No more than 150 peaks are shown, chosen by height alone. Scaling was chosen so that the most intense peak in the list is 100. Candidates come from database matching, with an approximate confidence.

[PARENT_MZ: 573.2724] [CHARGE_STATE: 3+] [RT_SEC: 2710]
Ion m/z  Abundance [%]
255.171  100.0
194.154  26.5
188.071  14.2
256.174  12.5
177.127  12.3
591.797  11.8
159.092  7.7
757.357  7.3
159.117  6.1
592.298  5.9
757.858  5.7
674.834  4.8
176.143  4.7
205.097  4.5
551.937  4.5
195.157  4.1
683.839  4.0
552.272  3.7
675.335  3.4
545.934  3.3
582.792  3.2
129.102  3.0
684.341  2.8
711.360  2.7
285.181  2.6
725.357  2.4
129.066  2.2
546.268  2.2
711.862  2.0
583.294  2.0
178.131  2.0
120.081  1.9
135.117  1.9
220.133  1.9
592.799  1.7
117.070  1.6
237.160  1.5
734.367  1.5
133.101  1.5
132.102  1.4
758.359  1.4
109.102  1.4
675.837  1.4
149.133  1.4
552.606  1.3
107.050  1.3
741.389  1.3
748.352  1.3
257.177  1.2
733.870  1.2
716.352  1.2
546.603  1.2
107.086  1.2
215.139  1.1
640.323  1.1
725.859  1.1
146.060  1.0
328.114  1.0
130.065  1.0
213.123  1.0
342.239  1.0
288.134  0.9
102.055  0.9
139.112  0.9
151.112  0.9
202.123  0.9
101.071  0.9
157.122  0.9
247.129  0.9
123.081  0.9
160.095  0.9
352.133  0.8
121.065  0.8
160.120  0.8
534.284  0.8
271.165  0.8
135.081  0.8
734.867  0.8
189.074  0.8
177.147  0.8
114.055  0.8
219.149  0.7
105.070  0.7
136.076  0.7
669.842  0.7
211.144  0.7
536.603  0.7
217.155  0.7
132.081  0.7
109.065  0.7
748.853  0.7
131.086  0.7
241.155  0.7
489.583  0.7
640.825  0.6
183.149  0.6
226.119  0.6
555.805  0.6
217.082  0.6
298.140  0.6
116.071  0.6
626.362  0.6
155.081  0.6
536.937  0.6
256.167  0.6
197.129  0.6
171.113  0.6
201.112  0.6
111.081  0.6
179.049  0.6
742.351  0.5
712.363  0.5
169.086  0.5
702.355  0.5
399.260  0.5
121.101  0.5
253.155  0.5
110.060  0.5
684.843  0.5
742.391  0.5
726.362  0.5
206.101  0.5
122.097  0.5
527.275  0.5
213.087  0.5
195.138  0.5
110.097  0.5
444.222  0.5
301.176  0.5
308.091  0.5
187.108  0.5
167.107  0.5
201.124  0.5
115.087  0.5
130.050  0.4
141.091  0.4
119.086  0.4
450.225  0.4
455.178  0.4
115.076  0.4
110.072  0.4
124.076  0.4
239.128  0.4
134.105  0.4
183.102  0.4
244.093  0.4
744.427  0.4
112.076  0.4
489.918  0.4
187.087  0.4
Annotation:
- 205.097: y1 +W
- 352.133: y2 +M(+15.99)
- 244.093: b2 +EN
- 534.284: b9²⁺
- 591.797: b10²⁺ +D
- 640.323: b11²⁺ +P
- 683.839: b12²⁺ +S
- 757.357: b13²⁺ +M(+15.99)
- 187.087: y1-H2O
- 288.134: y2-CH4SO
- 582.792: b10-H2O²⁺
- 674.834: b12-H2O²⁺
- 748.352: b13-H2O²⁺
- 102.055: a1
- 551.937: precursor-CH4SO³⁺
- 159.092: imm(W)
- 160.095: imm(W) iso1
- 206.101: y1 iso1
- 552.272: precursor-CH4SO³⁺ iso1
- 552.606: precursor-CH4SO³⁺ iso2
- 583.294: b10-H2O²⁺ iso1
- 592.298: b10²⁺ iso1
- 592.799: b10²⁺ iso2
- 640.825: b11²⁺ iso1
- 675.335: b12-H2O²⁺ iso1
- 675.837: b12-H2O²⁺ iso2
- 684.341: b12²⁺ iso1
- 684.843: b12²⁺ iso2
- 748.853: b13-H2O²⁺ iso1
- 757.858: b13²⁺ iso1
- 758.359: b13²⁺ iso2
Candidate sequences:
1. ENAPRTRLEDPSM(+15.99)W (0.90)
Modified residues: oxidation on M13
Formula: C72H112N22O25S
Calculated mass: 1716.7890 Da
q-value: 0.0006
Stretches of unproven order: E1-N2, A3-E9

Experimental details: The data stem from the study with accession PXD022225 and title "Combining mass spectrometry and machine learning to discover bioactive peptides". The sample is from Mus musculus. Sample details: material: brain; strain: C57BL/KS; genotype: Lepr db/+; health: lean control; time: age 15 weeks. Which protease was used? None; the peptides were measured undigested. Fragmentation type: HCD.